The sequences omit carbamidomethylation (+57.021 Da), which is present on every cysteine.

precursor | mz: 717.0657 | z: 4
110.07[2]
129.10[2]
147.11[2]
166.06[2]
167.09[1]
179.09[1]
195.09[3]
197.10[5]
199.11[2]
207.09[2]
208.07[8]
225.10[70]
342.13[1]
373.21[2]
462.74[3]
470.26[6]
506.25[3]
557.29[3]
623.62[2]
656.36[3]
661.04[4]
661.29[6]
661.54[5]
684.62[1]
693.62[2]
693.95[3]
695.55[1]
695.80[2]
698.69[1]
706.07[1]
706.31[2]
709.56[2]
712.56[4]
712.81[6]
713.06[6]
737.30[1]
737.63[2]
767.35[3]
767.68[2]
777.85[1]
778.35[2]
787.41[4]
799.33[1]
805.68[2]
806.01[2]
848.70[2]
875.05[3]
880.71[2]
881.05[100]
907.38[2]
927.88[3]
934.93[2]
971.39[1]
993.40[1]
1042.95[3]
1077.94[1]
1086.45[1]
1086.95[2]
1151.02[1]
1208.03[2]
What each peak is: 110.07: imm. H, 129.10: y1-18, 147.11: y1, 197.10: a2, 207.09: b2-18, 225.10: b2, 342.13: internal PED, 373.21: y3, 462.74: y8^2+, 470.26: y4, 506.25: y9^2+, 557.29: y5, 623.62: y17^3+, 656.36: y6, 661.04: y25^4+, 661.29: y25^4+ M+1, 661.54: y25^4+ M+2, 693.62: b20^3+, 693.95: b20^3+ M+1, 712.56: precursor-18^4+, 712.81: precursor-17^4+, 713.06: precursor-17^4+ M+1, 737.30: b21^3+, 737.63: b21^3+ M+1, 767.35: y22^3+, 777.85: y14^2+, 778.35: y14^2+ M+1, 787.41: y7, 799.33: b23^3+, 805.68: y23^3+, 848.70: y24^3+, 881.05: y25^3+, 927.88: b18^2+, 934.93: y17^2+, 971.39: b19^2+, 1208.03: y23^2+
Rank 1: SHPEDGSASEGEKEGNNESHMVSPPEK
Assignment confidence: confident, 99%
Mods: none; Monoisotopic mass: 2864.2155 Da; Share of listed intensity explained: 84%; Cleavages seen: 14 of 26; From protein: Coiled-coil domain-containing protein 40 (CCDC40, Q4G0X9); Location: 11-37; Organism: Homo sapiens; Neutral mass: 2864.234 Da; Order not shown by the fragments: S1-H2, G6-E10, G11-K13, E14-E18, P25-E26

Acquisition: The sample under study is from Homo sapiens. Digest: trypsin. Peptide fragmentation: HCD.